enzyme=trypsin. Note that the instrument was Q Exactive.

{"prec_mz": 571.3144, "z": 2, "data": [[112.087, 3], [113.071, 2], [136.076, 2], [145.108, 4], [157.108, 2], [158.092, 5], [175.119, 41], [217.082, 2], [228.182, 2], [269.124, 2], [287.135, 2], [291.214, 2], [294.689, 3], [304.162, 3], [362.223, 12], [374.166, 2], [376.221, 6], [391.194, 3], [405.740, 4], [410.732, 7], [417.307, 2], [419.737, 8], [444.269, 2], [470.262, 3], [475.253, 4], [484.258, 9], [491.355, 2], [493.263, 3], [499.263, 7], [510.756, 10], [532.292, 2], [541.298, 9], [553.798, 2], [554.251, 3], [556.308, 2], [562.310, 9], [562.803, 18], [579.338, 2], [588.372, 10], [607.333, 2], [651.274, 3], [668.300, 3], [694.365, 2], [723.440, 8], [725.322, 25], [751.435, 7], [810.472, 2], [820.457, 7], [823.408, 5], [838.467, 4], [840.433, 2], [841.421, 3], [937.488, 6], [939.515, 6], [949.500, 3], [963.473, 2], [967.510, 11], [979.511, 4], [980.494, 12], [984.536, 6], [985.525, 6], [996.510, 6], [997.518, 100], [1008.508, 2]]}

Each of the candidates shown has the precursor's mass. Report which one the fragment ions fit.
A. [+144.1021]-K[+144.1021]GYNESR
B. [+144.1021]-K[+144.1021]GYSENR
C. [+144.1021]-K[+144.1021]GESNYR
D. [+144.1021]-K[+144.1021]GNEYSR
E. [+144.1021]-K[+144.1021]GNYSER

E

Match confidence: very high
Marked peaks: 112.09 immonium R-NH3; 136.08 immonium Y; 145.11 whole tag; 157.11 y1-H2O; 158.09 y1-NH3; 175.12 y1; 217.08 internal-SE; 287.14 y2-NH3; 304.16 y2; 374.17 y3-NH3; 376.22 b4 2+; 391.19 y3; 410.73 b5-H2O 2+; 417.31 b1; 419.74 b5 2+; 475.25 b6-H2O 2+; 484.26 b6 2+; 562.31 parent-H2O 2+; 562.80 parent-NH3 2+; 588.37 b3; 651.27 y5-NH3; 668.30 y5; 723.44 a4; 725.32 y6; 751.44 b4; 810.47 a5; 820.46 b5-H2O; 838.47 b5; 939.52 a6; 949.50 b6-H2O; 967.51 b6